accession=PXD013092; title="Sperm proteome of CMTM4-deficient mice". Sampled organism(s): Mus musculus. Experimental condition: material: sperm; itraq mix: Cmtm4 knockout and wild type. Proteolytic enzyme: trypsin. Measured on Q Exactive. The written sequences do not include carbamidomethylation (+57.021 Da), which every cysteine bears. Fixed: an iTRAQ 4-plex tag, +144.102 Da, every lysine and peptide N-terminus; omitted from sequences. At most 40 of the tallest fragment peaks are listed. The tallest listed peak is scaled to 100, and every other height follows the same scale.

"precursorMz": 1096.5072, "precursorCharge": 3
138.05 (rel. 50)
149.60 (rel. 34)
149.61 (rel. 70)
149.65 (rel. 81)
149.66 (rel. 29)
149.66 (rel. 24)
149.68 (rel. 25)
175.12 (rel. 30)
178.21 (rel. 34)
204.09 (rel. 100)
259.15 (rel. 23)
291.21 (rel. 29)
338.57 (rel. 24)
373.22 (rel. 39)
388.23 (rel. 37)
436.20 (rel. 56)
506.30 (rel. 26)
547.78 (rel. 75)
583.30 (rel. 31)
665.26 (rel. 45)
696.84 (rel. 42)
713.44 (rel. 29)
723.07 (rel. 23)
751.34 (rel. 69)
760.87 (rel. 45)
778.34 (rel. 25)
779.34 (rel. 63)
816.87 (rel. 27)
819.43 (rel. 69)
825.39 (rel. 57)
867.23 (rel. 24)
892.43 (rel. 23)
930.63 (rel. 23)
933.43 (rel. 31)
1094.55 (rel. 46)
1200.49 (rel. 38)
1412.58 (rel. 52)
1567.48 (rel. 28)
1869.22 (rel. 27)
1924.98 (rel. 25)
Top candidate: NWFDKDAPEEEIIPDGYNDSLDTCR [0.90]
Mods: only the fixed ones
Molecular formula: C137[13C]6H211N35[15N]2O50S
Calculated monoisotopic mass: 3286.4968 Da
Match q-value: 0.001
Source protein: Dynein axonemal heavy chain 8 (Dnah8, Q91XQ0)
Species: Mus musculus
Explained peaks: y1 = 175.12; b1 = 259.15; y3 = 436.20; b6++ = 547.78; b7++ = 583.30; y6 = 751.34; b10++ = 760.87; b11-NH3++ = 816.87; b11++ = 825.39; b6 = 1094.55; y10 = 1200.49; y12 = 1412.58